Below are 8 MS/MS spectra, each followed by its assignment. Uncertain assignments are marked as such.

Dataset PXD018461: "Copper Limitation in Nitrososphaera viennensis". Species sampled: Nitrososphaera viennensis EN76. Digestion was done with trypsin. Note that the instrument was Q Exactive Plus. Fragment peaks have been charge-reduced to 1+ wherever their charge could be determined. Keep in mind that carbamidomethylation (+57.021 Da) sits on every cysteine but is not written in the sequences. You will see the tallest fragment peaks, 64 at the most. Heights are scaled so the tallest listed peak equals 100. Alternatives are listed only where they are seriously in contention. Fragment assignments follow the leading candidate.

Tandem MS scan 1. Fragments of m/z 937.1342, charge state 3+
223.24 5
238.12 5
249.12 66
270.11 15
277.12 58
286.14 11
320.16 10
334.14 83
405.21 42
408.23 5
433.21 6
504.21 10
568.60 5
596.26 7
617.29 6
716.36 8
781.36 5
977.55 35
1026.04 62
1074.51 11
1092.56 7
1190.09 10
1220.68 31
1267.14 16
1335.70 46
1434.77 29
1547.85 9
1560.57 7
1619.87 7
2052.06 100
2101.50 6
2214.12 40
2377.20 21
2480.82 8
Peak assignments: a(2) (249.12) | internal PGD (270.11) | b(2) (277.12) | internal EGV (286.14) | internal GVY (320.16) | b(3) (334.14) | a(4) (405.21) | b(4) (433.21) | internal PGDYA (504.21) | b(5) (596.26) | y(8) (977.55) | y(18)++ (1026.04) | b(19)-H2O++ (1074.51) | y(10) (1220.68) | y(22)++ (1267.14) | y(11) (1335.70) | y(12) (1434.77) | y(13) (1547.85) | y(19) (2214.12) | y(20) (2377.20)
Call: FEGVYYPGDYALVDKDGYLWLLGR
Posterior probability: 90%
Matched intensity: 77%
From protein: Acetate--CoA ligase (acsA1, A0A060HI65)
Protein positions: 493-516
Taxon: Nitrososphaera viennensis

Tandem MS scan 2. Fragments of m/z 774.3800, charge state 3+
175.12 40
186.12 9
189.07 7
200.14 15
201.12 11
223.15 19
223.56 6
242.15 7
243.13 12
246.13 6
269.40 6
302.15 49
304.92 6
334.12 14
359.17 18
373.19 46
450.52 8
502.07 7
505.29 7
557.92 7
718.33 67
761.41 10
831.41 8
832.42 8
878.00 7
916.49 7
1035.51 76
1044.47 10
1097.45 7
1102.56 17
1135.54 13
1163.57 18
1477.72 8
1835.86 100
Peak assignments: y(1) (175.12) | b(2) (189.07) | internal TV (201.12) | b(3) (302.15) | internal PGGF (359.17) | b(4) (373.19) | y(4) (505.29) | y(7)-NH3 (831.41) | y(10) (1135.54) | y(13) (1477.72) | y(17) (1835.86)
Call: GMLALPGGFVNEGETVEDAMKR
Posterior probability: 90%
Matched intensity: 47%
From protein: Putative NUDIX hydrolase (nudF, A0A060HFU6)
Protein positions: 46-67
Taxon: Nitrososphaera viennensis

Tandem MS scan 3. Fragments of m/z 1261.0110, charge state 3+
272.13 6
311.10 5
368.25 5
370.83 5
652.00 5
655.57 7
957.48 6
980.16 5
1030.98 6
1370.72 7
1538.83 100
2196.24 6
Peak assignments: y(13) (1370.72) | y(15) (1538.83)
Call: RAKDDFLLANAEVTANSITIVPAPGVSLSVNTPPFR
Posterior probability: 60%

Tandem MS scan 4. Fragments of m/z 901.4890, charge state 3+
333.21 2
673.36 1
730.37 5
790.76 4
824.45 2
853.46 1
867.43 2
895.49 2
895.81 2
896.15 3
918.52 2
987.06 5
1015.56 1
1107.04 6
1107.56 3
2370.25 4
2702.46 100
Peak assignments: y(3) (333.21) | y(6) (673.36) | y(7) (730.37) | y(8) (867.43) | precursor-H2O+++ (895.49) | precursor-NH3+++ (895.81) | precursor-NH3+++ isotope (896.15) | b(17)++ (918.52) | b(18)++ (987.06) | b(19)++ (1015.56) | b(22) (2370.25) | precursor (2702.46)
Call: VAEALRQELGRIEGVTLHGPQDVSK
Posterior probability: 60%

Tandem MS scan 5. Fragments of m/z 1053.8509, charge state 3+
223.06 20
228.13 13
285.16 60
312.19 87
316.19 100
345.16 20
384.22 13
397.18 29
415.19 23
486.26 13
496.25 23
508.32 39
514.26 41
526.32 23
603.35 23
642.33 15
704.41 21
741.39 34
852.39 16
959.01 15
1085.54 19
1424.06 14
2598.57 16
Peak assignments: internal VQ (228.13) | internal TPL (312.19) | y(3) (316.19) | internal VMN (345.16) | b(6)-H2O (397.18) | b(6) (415.19) | a(7) (486.26) | b(7)-H2O (496.25) | y(5)-H2O (508.32) | b(7) (514.26) | y(5) (526.32) | b(8) (642.33) | b(9) (741.39) | b(12) (1085.54)
Call: GAAGSAVQVMNVMFGYEETEGLKYTPLTPV
Posterior probability: 60%

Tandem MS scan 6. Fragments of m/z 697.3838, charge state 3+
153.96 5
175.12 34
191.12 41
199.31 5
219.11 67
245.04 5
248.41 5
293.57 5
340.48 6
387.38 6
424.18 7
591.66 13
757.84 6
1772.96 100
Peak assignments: y(1) (175.12) | a(2) (191.12) | b(2) (219.11) | y(15)+++ (591.66) | y(15) (1772.96)
Call: AFVPSIINTTERTESLRR
Posterior probability: 60%

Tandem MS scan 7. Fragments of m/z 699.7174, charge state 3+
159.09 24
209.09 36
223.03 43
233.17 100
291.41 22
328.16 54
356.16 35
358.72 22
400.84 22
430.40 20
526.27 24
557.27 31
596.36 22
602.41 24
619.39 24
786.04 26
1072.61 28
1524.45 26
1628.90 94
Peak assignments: immonium W (159.09) | b(2) (209.09) | a(3) (328.16) | b(3) (356.16) | b(5) (526.27) | internal EWIQ (557.27) | y(9) (1072.61) | y(14) (1628.90)
Call: [Gln->pyro-Glu]-QPFLGALEWIQEEIKKGK
Posterior probability: 90%
Matched intensity: 48%
From protein: DNA-directed RNA polymerase subunit Rpo7 (rpoE', A0A060HG43)
Protein positions: 172-189
Taxon: Nitrososphaera viennensis

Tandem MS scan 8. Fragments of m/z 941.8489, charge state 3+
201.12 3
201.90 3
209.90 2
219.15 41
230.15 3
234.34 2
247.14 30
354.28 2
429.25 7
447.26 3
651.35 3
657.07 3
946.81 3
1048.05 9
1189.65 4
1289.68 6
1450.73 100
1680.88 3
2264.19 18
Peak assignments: internal LS (201.12) | a(2) (219.15) | internal TK (230.15) | b(2) (247.14) | b(4)-H2O (429.25) | b(4) (447.26) | y(12) (1450.73) | y(20) (2264.19)
Call: FVLSLGITLAETKPPFESLEAYNRK
Posterior probability: 60%